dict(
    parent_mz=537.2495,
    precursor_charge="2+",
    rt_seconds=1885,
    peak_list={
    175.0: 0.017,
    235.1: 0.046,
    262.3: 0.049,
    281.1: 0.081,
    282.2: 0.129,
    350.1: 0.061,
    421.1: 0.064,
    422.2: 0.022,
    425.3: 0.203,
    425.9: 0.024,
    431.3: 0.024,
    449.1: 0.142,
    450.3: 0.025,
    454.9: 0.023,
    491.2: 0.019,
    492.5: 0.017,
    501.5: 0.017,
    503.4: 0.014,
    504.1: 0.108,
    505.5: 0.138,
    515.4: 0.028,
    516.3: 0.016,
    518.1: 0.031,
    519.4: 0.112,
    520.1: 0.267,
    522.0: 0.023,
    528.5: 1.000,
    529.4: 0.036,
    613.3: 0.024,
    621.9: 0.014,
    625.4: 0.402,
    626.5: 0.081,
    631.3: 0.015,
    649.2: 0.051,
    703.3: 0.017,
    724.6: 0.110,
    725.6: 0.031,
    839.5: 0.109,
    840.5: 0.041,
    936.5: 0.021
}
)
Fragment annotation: y_2 = 262.3, y_3 = 425.3, y_5 = 625.4, y_6 = 724.6, y_7 = 839.5, b_2 = 235.1, b_3 = 350.1, b_4 = 449.1, b_6 = 649.2, y_8-H2O²⁺ = 454.9, b_4-H2O = 431.3, b_5-H2O = 518.1, b_6-H2O = 631.3, a_4 = 421.1, prec-H2O²⁺ = 528.5, b_4 M+1 = 450.3, y_5 M+1 = 626.5, y_6 M+1 = 725.6, y_7 M+1 = 840.5
Interpretation: M[+15.9949]SDVSIYSR
Confidence: very high
Also possible: none close
Modified residues: oxidation on M1
Chemical formula: C44H72N12O17S
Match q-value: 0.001
Source protein: DNA gyrase subunit A (gyrA, A0A1M6C5E6)
Taxon: Butyrivibrio fibrisolvens
Neutral mass: 1072.484 Da
Residues the ladder does not order: M1-S2, S5-I6, S8-R9

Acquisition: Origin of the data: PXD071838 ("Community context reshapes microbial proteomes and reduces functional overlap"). Seven gut bacterial species were grown in YCFA medium with wheat straw fiber or fructose as single cultures, pairwise cultures and four-member consortia to test how community partners reshape each species' proteome. Cell pellets and culture supernatants were profiled by GeLC-MS/MS or fractionated shotgun proteomics. Protease for the digest: trypsin. Fragmentation = CID. Fragment masses are of low resolution, good to about 0.5 m/z.